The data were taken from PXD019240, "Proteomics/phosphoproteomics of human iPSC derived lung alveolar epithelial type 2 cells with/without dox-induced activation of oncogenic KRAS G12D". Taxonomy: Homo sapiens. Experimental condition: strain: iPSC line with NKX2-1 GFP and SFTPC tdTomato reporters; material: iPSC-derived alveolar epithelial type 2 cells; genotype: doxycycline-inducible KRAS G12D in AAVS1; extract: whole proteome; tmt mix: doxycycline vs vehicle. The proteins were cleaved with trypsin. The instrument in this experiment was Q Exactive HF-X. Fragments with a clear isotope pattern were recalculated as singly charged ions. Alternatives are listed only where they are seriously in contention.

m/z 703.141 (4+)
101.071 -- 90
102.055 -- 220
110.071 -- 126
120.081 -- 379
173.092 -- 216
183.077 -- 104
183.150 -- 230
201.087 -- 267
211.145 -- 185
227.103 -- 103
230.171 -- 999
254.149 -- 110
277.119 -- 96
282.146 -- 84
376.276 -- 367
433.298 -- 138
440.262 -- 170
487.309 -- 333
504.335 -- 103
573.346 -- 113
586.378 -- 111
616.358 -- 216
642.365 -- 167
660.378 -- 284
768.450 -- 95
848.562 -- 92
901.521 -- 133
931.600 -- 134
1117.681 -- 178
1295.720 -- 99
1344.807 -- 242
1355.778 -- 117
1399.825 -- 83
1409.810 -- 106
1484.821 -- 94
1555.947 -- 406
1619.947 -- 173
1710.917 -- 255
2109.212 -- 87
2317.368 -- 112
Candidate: EAVEK[TMT6plex]EFEPLLNWM[Oxidation]K[TMT6plex]DK[TMT6plex]
ID confidence: moderate, 75%
Next best: EAVEK[TMT6plex]EFEPLLNW[Oxidation]MK[TMT6plex]DK[TMT6plex] [very weak, 10%]
Source protein: Endoplasmin (HSP90B1, P14625) | Position in protein: 609-625 | Protein's organism: Homo sapiens
Marked peaks (best match):
101.071 -- 90 ?
102.055 -- 220 a1
110.071 -- 126 ?
120.081 -- 379 Imm-F
173.092 -- 216 a2
183.077 -- 104 b2-H2O
183.150 -- 230 ?
201.087 -- 267 b2
211.145 -- 185 ?
227.103 -- 103 ?
230.171 -- 999 intact tag
254.149 -- 110 ?
277.119 -- 96 ?
282.146 -- 84 b3-H2O
376.276 -- 367 y1
433.298 -- 138 ?
440.262 -- 170 ?
487.309 -- 333 ?
504.335 -- 103 ?
573.346 -- 113 ?
586.378 -- 111 VEK[TMT6plex] internal
616.358 -- 216 ?
642.365 -- 167 ?
660.378 -- 284 ?
768.450 -- 95 b5-H2O
848.562 -- 92 y3
901.521 -- 133 ?
931.600 -- 134 y4-CH4SO
1117.681 -- 178 y5-CH4SO
1295.720 -- 99 y6
1344.807 -- 242 y7-CH4SO
1355.778 -- 117 ?
1399.825 -- 83 ?
1409.810 -- 106 ?
1484.821 -- 94 ?
1555.947 -- 406 ?
1619.947 -- 173 ?
1710.917 -- 255 ?
2109.212 -- 87 ?
2317.368 -- 112 ?